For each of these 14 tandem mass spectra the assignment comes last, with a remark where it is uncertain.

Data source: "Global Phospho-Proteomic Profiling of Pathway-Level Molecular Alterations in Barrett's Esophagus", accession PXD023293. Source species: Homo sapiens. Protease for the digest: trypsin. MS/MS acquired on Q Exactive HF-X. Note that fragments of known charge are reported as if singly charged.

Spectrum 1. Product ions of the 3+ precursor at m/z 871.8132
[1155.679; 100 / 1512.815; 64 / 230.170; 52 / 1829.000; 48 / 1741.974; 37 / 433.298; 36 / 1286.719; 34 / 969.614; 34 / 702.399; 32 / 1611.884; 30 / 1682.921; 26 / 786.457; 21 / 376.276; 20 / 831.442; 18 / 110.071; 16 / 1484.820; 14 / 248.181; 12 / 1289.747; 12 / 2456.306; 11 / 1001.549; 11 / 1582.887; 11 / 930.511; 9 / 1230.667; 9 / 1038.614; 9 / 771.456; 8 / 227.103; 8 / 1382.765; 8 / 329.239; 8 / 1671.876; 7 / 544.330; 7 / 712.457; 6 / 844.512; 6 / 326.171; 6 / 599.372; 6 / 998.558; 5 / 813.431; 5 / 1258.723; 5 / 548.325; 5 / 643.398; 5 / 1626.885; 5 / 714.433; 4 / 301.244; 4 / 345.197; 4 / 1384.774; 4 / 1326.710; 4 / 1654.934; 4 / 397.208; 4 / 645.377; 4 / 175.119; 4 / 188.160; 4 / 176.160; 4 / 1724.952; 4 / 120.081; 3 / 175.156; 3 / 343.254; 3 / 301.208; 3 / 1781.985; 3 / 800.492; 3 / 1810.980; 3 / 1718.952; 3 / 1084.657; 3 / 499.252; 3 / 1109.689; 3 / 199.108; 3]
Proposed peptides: {"[TMT6plex]-GPK[TMT6plex]LDADMPEVAVEGPN[Deamidated]GK[TMT6plex] at M+1": "90%"}
Peak assignments:
199.108: internal PE-CO
227.103: internal PE
230.170: whole tag
326.171: internal PEV
376.276: y1
397.208: internal PEVA
433.298: y2
548.325: y3
645.377: y4
702.399: y5
813.431: y6-H2O
831.442: y6
930.511: y7
969.614: b5
1001.549: y8
1155.679: b7
1258.723: a8
1286.719: b8
1326.710: y11
1484.820: a10
1512.815: b10
1611.884: b11
1654.934: a12
1682.921: b12
1781.985: b13

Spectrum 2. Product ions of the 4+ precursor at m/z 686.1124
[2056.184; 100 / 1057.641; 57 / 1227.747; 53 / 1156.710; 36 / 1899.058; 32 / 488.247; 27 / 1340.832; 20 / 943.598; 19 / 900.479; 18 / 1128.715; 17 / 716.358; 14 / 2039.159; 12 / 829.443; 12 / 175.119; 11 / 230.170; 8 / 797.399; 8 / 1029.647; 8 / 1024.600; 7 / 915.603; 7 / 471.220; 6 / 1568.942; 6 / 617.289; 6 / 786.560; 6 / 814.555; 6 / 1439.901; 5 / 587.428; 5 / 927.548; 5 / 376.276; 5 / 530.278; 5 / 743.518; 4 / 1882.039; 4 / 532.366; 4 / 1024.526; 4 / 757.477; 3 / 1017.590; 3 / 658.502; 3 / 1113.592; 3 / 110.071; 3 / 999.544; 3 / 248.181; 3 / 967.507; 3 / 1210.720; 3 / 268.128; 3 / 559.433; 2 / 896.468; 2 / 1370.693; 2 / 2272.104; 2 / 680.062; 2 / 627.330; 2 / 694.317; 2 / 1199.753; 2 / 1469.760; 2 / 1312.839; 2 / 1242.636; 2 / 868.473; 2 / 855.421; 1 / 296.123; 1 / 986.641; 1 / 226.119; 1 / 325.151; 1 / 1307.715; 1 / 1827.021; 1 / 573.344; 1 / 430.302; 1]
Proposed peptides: {"[TMT6plex]-GEGGPP[Oxidation]GVAGPP[Oxidation]GGSGPAGPP[Oxidation]GPQGVK[TMT6plex]": "35%", "other": "65%"}
Peak assignments:
230.170: whole tag
376.276: y1
530.278: b4
532.366: y3
627.330: b5
757.477: y5
797.399: b7
868.473: a8
896.468: b8
927.548: y7
967.507: b9
1024.526: b10
1024.600: y8

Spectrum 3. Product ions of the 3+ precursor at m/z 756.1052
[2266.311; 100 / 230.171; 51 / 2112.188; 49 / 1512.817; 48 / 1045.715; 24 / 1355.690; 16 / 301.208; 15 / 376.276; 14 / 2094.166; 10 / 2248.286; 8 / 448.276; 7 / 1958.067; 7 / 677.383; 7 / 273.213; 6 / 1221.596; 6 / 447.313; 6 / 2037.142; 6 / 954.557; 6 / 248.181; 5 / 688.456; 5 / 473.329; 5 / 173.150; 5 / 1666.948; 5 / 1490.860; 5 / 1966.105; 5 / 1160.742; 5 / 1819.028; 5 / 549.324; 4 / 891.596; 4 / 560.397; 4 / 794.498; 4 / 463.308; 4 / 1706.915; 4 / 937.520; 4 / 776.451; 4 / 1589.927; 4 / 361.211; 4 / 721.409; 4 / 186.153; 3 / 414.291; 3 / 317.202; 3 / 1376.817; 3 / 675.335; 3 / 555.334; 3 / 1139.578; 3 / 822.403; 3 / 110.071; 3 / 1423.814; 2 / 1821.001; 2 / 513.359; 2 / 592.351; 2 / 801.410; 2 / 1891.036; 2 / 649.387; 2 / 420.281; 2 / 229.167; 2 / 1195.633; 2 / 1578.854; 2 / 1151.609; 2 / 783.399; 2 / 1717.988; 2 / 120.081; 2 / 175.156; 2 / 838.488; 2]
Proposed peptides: {"[TMT6plex]-AFTQVNSEDK[TMT6plex]GALAK[TMT6plex]": "99%"}
Peak assignments:
120.081: F immonium
230.171: whole tag
273.213: a1
301.208: b1
376.276: y1
420.281: a2
447.313: y2
448.276: b2
549.324: b3
560.397: y3
649.387: a4
677.383: b4
688.456: y5
776.451: b5
1045.715: y6
1160.742: y7
1221.596: b9
1376.817: y9
1490.860: y10
1578.854: b10
1589.927: y11
1706.915: b12
1717.988: y12
1819.028: y13
1891.036: b14
1966.105: y14
2266.311: precursor

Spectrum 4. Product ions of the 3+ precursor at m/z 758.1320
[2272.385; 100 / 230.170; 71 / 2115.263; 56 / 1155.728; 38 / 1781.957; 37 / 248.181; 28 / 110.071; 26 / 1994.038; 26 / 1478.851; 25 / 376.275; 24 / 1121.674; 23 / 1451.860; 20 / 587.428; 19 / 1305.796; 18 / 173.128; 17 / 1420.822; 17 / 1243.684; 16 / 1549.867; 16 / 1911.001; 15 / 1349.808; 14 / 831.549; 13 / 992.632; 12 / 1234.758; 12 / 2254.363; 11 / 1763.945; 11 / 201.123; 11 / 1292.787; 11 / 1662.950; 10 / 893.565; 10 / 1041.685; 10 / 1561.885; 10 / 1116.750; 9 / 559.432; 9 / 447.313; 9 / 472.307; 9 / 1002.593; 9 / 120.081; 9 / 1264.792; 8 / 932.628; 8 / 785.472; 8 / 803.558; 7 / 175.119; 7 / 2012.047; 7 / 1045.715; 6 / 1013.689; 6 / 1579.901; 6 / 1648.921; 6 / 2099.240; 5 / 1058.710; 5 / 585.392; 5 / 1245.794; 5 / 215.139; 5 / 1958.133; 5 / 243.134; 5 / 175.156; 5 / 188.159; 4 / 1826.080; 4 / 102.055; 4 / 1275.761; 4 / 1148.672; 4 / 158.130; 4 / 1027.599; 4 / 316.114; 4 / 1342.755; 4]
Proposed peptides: {"NK[TMT6plex]LAELEEALQK[TMT6plex]AK[TMT6plex]": "90%"}
Peak assignments:
102.055: E immonium
230.170: whole tag
376.275: y1
447.313: y2
472.307: b2
585.392: b3
785.472: b5
932.628: y4
1027.599: b7
1045.715: y5
1116.750: y6
1245.794: y7
1826.080: b12
2272.385: precursor

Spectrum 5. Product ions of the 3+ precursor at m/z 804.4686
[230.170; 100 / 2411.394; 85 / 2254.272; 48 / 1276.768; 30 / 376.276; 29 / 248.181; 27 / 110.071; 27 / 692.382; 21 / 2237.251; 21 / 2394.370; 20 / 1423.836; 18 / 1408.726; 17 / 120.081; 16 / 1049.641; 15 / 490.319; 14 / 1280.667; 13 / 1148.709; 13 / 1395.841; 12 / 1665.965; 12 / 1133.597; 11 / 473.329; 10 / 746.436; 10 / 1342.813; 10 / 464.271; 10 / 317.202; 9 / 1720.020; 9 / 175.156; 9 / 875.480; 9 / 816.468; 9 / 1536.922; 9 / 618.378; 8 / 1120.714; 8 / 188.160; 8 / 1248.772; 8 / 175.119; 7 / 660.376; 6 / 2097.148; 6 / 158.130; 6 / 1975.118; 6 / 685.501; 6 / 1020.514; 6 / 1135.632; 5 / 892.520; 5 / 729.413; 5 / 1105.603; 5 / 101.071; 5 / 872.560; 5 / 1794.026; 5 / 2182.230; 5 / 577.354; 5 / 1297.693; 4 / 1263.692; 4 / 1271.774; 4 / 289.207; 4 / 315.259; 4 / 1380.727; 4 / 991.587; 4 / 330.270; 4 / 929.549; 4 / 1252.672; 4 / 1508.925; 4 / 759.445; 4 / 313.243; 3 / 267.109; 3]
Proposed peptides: {"[TMT6plex]-SFIDK[TMT6plex]VQFLEQQNK[TMT6plex]": "99%"}
Peak assignments:
101.071: Q immonium
120.081: F immonium
230.170: whole tag
289.207: a1
317.202: b1
376.276: y1
464.271: b2
490.319: y2
577.354: b3
618.378: y3
692.382: b4
729.413: y4-NH3
746.436: y4
875.480: y5
1049.641: b5
1120.714: a6
1135.632: y7
1148.709: b6
1248.772: a7
1263.692: y8
1276.768: b7
1395.841: a8
1423.836: b8
1508.925: a9
1536.922: b9
1665.965: b10
1720.020: y10
1794.026: b11
2411.394: precursor

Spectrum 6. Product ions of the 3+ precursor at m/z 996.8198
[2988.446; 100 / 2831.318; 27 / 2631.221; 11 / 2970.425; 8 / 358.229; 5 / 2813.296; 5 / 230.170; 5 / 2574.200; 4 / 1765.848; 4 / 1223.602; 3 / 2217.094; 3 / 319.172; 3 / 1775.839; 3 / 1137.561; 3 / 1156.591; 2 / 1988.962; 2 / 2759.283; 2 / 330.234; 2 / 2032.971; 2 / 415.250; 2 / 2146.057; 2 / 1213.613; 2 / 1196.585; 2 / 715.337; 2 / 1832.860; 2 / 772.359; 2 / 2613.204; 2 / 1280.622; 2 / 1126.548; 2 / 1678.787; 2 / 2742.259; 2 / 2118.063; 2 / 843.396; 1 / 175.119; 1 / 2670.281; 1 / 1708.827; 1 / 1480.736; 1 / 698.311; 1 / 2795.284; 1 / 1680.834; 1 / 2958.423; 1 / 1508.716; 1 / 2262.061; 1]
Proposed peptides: {"[TMT6plex]-QGPSGASGERGPP[Oxidation]GPMGPP[Oxidation]GLAGPP[Oxidation]GESGR": "70%", "other": "30%"}
Peak assignments:
175.119: y1
230.170: whole tag
319.172: y3
330.234: a1
358.229: b1
415.250: b2
698.311: y7-NH3
715.337: y7
772.359: y8
843.396: y9
1126.548: y12
1137.561: b23++
1156.591: b10
1196.585: b11-NH3
1213.613: b11
1223.602: y13
1280.622: y14
1480.736: b14
1508.716: y16
1678.787: y18
1680.834: a16
1708.827: b16
1765.848: b17
1775.839: y19
1832.860: y20
1988.962: y21
2032.971: b20
2118.063: a21
2146.057: b21
2217.094: b22
2262.061: y24
2574.200: y28
2613.204: y29-H2O
2631.221: y29
2670.281: b27
2988.446: precursor

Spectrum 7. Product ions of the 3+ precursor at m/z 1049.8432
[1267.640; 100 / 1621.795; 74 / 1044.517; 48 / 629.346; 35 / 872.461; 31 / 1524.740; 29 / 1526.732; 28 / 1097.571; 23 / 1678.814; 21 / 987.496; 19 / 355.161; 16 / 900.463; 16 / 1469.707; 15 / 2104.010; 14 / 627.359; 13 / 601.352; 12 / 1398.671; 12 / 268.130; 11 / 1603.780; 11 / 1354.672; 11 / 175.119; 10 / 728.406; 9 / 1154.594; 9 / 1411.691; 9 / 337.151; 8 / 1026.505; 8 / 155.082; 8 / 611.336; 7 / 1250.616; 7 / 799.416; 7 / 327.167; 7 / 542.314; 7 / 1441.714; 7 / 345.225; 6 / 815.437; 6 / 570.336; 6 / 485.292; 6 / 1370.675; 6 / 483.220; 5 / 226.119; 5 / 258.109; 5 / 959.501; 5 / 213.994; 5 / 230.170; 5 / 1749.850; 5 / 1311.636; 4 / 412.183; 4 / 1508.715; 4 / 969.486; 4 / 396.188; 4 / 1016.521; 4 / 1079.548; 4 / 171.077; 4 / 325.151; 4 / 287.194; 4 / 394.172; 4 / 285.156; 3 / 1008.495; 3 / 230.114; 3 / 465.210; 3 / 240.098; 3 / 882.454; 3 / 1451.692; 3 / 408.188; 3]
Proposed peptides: {"[TMT6plex]-GPTGSP[Oxidation]GTSGPP[Oxidation]GSAGPP[Oxidation]GSP[Oxidation]GPQGSTGPQGIR": "70%", "other": "30%"}
Peak assignments:
155.082: internal GP
171.077: internal P[Oxidation]G
175.119: y1
226.119: internal PQ
230.170: whole tag
240.098: internal GSP[Oxidation]-H2O
258.109: internal GSP[Oxidation]
268.130: internal GPP[Oxidation]
287.194: b1
325.151: internal GPP[Oxidation]G
345.225: y3
355.161: internal SGPP[Oxidation]
396.188: internal P[Oxidation]GPQ
483.220: internal PP[Oxidation]GSAG
485.292: b3
542.314: b4
570.336: y5
601.352: a5
611.336: b5-H2O
627.359: y6
629.346: b5
728.406: y7
799.416: b7
815.437: y8
872.461: y9
882.454: b8-H2O
900.463: b8
959.501: a9
969.486: b9-H2O
987.496: b9
1016.521: a10
1026.505: b10-H2O
1044.517: b10
1097.571: y11
1154.594: y12
1250.616: y13-NH3
1267.640: y13
1311.636: b13
1354.672: y14
1370.675: a14
1398.671: b14
1411.691: y15
1441.714: a15
1451.692: b15-H2O
1469.707: b15
1508.715: b16-H2O
1524.740: y16
1526.732: b16
1603.780: y17-H2O
1621.795: y17
1678.814: y18
1749.850: y19
2104.010: y23

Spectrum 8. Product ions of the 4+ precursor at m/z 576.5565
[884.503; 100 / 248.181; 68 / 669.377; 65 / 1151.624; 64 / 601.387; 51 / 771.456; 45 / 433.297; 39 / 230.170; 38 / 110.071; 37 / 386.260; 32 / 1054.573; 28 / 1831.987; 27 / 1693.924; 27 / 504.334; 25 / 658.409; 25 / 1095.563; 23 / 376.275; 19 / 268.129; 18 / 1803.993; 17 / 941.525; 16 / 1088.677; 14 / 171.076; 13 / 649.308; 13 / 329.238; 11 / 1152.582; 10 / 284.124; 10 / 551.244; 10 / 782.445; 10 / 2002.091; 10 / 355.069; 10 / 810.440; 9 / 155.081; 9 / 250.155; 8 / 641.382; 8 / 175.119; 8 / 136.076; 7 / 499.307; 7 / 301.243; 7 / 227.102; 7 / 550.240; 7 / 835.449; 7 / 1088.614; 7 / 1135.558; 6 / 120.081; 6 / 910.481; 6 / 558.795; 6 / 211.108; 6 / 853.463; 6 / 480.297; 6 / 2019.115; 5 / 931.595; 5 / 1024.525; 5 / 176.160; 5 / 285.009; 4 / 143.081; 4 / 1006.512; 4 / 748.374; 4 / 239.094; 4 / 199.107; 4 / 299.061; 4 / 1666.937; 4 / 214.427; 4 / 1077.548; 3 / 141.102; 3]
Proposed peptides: {"[TMT6plex]-VGP[Oxidation]P[Oxidation]GPSGNAGPP[Oxidation]GP[Oxidation]P[Oxidation]GPAGK[TMT6plex]": "75%", "other": "25%"}
Peak assignments:
143.081: internal GP[Oxidation]-CO
155.081: internal GP
171.076: internal GP[Oxidation]
199.107: internal P[Oxidation]P[Oxidation]-CO
211.108: internal PP[Oxidation]
227.102: internal P[Oxidation]P[Oxidation]
230.170: whole tag
268.129: internal P[Oxidation]GP
284.124: internal GP[Oxidation]P[Oxidation]
301.243: a1
329.238: b1
376.275: y1
386.260: b2
433.297: y2
499.307: b3
504.334: y3
551.244: internal PP[Oxidation]GP[Oxidation]P[Oxidation]G
601.387: y4
641.382: y5-NH3
658.409: y5
669.377: b5
771.456: y6
835.449: b7-H2O
853.463: b7
884.503: y7
910.481: b8
941.525: y8
1006.512: b9-H2O
1024.525: b9
1054.573: y9
1077.548: b10-H2O
1095.563: b10
1135.558: b11-NH3
1151.624: y10
1152.582: b11

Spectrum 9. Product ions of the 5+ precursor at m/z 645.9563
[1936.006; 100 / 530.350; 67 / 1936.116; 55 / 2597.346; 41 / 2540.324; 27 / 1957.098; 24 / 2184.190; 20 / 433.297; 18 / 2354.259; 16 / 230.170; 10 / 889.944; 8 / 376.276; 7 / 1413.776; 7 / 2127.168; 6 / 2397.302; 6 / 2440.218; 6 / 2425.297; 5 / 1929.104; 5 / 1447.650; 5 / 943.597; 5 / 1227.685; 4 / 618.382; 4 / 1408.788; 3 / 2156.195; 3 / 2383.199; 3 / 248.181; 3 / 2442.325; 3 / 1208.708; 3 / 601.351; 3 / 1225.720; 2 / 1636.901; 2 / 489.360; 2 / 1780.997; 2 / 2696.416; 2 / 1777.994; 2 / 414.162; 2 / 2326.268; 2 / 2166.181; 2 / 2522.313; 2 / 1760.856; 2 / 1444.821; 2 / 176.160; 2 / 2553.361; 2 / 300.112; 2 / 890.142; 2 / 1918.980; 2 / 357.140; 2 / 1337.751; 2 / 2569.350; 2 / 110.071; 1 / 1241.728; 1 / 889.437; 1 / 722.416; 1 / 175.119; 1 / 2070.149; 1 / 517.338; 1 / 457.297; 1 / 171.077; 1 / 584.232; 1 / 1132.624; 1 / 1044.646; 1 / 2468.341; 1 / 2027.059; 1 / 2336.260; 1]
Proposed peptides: {"[TMT6plex]-GGLGSP[Oxidation]GP[Oxidation]K[TMT6plex]GDK[TMT6plex]GEP[Oxidation]GGP[Oxidation]GADGVPGK[TMT6plex]": "70%", "other": "30%"}
Peak assignments:
171.077: internal P[Oxidation]G
230.170: whole tag
357.140: internal GEP[Oxidation]G
376.276: y1
414.162: internal P[Oxidation]GADG
433.297: y2
457.297: b3
530.350: y3
601.351: b5
1241.728: b9
1413.776: b11
1929.104: a14
1957.098: b14
2070.149: b15
2127.168: b16
2156.195: a17
2166.181: b17-H2O
2184.190: b17
2326.268: a19
2336.260: b19-H2O
2354.259: b19
2397.302: a20
2425.297: b20
2522.313: b21-H2O
2540.324: b21
2569.350: a22
2597.346: b22
2696.416: b23

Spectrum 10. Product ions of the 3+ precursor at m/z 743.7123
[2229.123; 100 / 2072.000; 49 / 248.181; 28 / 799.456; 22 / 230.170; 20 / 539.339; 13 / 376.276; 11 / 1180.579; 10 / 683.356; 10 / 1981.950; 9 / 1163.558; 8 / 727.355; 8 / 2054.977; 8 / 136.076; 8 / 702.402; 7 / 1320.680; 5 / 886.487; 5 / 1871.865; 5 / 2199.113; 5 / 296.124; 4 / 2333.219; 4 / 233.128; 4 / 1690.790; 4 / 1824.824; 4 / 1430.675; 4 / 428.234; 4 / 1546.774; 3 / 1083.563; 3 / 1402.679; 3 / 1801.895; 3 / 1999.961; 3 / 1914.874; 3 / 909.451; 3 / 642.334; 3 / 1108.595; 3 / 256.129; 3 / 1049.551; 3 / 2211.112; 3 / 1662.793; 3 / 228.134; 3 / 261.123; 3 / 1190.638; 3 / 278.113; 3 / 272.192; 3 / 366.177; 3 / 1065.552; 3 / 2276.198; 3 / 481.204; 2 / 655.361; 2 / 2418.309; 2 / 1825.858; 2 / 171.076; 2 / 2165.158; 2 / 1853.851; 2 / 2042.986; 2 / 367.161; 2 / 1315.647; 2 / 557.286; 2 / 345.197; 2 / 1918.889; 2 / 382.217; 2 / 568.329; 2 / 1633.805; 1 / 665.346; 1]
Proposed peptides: {"[TMT6plex]-Q[Ammonia-loss]SPASPERDYSPYYK[TMT6plex]": "75%", "other": "25%"}
Peak assignments:
136.076: Y immonium
230.170: whole tag
256.129: internal SPA
376.276: y1
428.234: b2
539.339: y2
655.361: a5
665.346: b5-H2O
683.356: b5
702.402: y3
799.456: y4
886.487: y5
909.451: b7
1049.551: y6
1065.552: b8
1163.558: b9-NH3
1180.579: b9
1320.680: y8
1402.679: a11
1430.675: b11
1546.774: y10
1633.805: y11
1662.793: a13
1690.790: b13
1801.895: y13
1825.858: a14
1853.851: b14
2229.123: precursor

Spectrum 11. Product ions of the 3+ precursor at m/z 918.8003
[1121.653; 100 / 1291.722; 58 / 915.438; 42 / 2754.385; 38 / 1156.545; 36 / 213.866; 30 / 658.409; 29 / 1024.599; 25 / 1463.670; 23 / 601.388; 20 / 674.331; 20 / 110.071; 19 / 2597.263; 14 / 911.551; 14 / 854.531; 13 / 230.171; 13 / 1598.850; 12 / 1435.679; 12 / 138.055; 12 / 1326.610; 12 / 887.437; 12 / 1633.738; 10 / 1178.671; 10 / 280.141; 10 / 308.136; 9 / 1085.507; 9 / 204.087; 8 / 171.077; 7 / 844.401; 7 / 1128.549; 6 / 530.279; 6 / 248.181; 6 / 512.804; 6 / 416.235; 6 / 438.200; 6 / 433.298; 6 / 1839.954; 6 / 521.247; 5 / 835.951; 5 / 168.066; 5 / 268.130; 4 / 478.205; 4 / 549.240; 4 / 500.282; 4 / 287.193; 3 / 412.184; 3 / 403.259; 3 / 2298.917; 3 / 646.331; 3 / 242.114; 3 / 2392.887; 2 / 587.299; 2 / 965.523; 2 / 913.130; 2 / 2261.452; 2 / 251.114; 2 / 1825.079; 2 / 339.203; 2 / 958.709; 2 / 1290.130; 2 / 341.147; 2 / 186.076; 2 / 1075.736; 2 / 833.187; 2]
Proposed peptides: {"[TMT6plex]-GENGSP[Oxidation]GAP[Oxidation]GAP[Oxidation]GHP[Oxidation]GPP[Oxidation]GPVGPAGK[TMT6plex]": "75%", "other": "25%"}
Peak assignments:
110.071: H immonium
171.077: internal P[Oxidation]G
230.171: whole tag
242.114: internal P[Oxidation]GA
251.114: internal HP[Oxidation]
268.130: internal P[Oxidation]GP
287.193: b1
308.136: internal P[Oxidation]GH
412.184: internal P[Oxidation]GAP[Oxidation]G
416.235: b2
433.298: y2
438.200: internal P[Oxidation]GPP[Oxidation]G
478.205: internal P[Oxidation]GHP[Oxidation]G
512.804: y9++
530.279: b3
549.240: internal P[Oxidation]GAP[Oxidation]GH
587.299: b4
601.388: y4
658.409: y5
674.331: b5
844.401: b7
854.531: y7
887.437: a8
911.551: y8
913.130: precursor-NH3+++
915.438: b8
1024.599: y9
1085.507: b10
1121.653: y10
1128.549: a11
1156.545: b11
1178.671: y11
1291.722: y12
1326.610: b13
1435.679: a14
1463.670: b14
1598.850: y15
1633.738: b16
1839.954: y18
2754.385: precursor

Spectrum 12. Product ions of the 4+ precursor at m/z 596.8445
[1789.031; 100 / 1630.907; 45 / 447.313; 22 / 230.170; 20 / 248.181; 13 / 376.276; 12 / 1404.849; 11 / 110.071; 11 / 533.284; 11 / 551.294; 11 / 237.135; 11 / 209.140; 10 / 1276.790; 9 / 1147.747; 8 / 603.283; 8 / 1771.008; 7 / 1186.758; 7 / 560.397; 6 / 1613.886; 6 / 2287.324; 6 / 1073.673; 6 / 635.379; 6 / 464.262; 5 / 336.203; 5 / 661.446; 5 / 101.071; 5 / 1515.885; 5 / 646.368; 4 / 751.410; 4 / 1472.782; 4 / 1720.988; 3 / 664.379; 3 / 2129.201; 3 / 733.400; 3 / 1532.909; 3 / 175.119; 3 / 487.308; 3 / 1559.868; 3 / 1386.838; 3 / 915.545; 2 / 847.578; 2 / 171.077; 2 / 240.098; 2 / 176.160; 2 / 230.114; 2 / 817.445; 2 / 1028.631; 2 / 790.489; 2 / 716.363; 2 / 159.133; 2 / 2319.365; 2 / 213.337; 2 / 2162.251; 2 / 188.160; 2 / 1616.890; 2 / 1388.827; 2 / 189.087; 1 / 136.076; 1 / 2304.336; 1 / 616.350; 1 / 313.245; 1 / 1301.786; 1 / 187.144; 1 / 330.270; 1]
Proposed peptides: {"HVVQSISTQQEK[TMT6plex]ETIAK[TMT6plex]": "99%"}
Peak assignments:
101.071: Q immonium
110.071: H immonium
209.140: a2
230.170: whole tag
237.135: b2
336.203: b3
376.276: y1
447.313: y2
464.262: b4
533.284: b5-H2O
551.294: b5
560.397: y3
616.350: internal EK[TMT6plex]E
646.368: b6-H2O
661.446: y4
664.379: b6
733.400: b7-H2O
751.410: b7
790.489: y5
1147.747: y6
1276.790: y7
1386.838: y8-H2O
1404.849: y8
1515.885: y9-NH3
1532.909: y9
1720.988: y11

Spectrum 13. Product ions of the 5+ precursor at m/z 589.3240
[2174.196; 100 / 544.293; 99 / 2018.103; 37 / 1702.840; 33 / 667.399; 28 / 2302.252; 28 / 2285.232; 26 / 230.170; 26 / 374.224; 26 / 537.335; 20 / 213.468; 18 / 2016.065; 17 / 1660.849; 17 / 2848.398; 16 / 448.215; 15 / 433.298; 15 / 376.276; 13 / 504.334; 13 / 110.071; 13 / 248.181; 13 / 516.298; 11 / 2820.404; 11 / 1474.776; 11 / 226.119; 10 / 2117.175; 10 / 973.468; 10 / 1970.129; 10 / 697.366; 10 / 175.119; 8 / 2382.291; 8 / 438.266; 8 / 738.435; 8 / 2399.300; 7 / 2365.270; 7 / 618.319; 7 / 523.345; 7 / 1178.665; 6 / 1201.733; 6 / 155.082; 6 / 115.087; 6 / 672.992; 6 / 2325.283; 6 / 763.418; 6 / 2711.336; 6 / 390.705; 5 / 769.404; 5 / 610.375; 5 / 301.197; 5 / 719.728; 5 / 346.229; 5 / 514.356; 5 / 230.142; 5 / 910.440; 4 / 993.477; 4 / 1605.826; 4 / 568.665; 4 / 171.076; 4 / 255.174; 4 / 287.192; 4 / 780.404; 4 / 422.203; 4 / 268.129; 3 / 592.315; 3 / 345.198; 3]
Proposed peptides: {"[TMT6plex]-GSP[Oxidation]GPQGVK[TMT6plex]GESGK[TMT6plex]P[Oxidation]GANGLSGER": "75%", "other": "25%"}
Peak assignments:
155.082: internal GP
171.076: internal P[Oxidation]G
175.119: y1
226.119: internal PQ
230.170: whole tag
268.129: internal P[Oxidation]GP
287.192: b1
346.229: a2
374.224: b2
422.203: y9-NH3++
448.215: y4
514.356: internal GVK[TMT6plex]
516.298: a4
544.293: b4
618.319: y6
769.404: b6
973.468: y10
1474.776: y13
1660.849: y15
1970.129: b14
2018.103: y16
2117.175: y17
2174.196: y18
2285.232: y19-NH3
2302.252: y19
2325.283: b18
2365.270: b19-NH3
2382.291: b19
2399.300: y20

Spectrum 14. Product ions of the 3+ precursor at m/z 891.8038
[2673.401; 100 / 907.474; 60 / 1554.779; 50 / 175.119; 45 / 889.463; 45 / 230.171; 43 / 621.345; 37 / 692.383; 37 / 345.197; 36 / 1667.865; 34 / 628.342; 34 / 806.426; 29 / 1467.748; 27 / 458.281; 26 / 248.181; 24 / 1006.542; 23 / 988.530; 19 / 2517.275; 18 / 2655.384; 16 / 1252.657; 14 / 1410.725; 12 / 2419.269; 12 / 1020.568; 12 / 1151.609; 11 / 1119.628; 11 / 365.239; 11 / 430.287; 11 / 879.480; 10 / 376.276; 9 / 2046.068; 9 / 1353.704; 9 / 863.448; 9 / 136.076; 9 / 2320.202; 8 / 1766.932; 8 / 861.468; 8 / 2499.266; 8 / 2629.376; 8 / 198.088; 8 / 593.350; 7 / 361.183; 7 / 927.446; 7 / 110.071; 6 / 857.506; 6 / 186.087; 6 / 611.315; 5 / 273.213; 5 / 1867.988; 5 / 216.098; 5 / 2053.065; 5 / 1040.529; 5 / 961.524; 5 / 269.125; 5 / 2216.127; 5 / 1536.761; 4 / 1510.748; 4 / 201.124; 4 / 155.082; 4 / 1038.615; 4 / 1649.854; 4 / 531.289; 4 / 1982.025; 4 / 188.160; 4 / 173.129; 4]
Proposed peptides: {"GQPAAAPQPGLALAARRHYSEAVADR": "60%", "other": "40%"}
Peak assignments:
110.071: H immonium
136.076: Y immonium
175.119: y1
186.087: b2
361.183: y3
531.289: y5
988.530: b11
1151.609: y22-H2O++
1667.865: y15-H2O
2499.266: b25
2673.401: precursor